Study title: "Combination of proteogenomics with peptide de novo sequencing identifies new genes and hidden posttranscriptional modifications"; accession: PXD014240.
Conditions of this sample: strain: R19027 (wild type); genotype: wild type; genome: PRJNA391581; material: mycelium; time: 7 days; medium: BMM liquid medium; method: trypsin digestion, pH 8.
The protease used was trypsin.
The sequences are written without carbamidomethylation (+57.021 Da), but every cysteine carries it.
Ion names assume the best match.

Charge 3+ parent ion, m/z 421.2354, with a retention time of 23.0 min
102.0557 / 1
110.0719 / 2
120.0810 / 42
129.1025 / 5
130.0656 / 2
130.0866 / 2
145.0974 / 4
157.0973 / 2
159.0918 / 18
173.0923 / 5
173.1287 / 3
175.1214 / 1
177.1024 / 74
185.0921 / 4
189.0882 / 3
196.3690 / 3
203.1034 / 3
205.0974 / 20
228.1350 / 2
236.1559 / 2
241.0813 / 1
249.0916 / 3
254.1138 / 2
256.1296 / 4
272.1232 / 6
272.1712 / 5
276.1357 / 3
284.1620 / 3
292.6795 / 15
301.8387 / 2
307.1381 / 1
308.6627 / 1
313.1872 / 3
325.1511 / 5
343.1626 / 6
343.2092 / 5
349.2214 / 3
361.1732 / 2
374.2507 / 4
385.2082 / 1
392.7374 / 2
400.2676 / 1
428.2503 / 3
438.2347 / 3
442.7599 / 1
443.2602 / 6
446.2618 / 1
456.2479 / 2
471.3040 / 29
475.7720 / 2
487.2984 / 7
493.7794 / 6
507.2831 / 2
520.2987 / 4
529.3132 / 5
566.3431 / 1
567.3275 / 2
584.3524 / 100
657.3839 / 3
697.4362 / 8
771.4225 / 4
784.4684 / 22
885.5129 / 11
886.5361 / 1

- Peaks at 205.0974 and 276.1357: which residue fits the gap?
  A residue mass of 71.0371, that of alanine (A), matches the observed gap of 71.0383.

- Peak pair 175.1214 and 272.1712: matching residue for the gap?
  Difference 97.0498, in line with proline (P) (residue mass 97.0528).

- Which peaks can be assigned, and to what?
  y1: 175.1214
y2: 272.1712
y3: 400.2676
y4: 487.2984
y5: 584.3524
y5 2+: 292.6795
y6: 697.4362
y6 2+: 349.2214
y7: 784.4684
y7 2+: 392.7374
y8: 885.5129
y8 2+: 443.2602
b2: 205.0974
b3: 276.1357
y5-H2O: 566.3431
y5-NH3: 567.3275
y10-H2O 2+: 520.2987
a2: 177.1024
AT-CO internal: 145.0974
PS-CO internal: 157.0973
AT internal: 173.0923
PS internal: 185.0921
TS internal: 189.0882
TT internal: 203.1034
PSK internal: 313.1872
ATTS internal: 361.1732
SLPS internal: 385.2082
imm F: 120.0810

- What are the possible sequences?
  GFATTSLPSKPR - 99%
Another precursor seems to contribute: M(+15.99)TELNWPARK, charge 3, m/z 421.22; its peaks: b2 249.0916, y3 374.2507, y4 471.3040, y5 657.3839, y6 771.4225